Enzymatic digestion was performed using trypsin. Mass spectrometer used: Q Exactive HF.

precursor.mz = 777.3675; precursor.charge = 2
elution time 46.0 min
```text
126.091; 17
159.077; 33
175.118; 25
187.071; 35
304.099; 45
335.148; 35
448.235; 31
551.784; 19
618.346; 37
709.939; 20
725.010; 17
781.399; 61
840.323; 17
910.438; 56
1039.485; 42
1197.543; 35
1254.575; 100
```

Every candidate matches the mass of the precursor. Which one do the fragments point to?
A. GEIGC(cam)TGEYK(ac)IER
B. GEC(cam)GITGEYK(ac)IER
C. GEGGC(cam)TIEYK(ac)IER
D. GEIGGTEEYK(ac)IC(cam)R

D; GEIGGTEEYK(ac)IC(cam)R.

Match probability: 0.99
Assignments:
175.118 → y1+
335.148 → y2+
448.235 → y3+
618.346 → y4+
781.399 → y5+
910.438 → y6+
1039.485 → y7+
1197.543 → y9+
1254.575 → y10+
187.071 → b2+
159.077 → a2+
126.091 → immonium K(ac)-NH3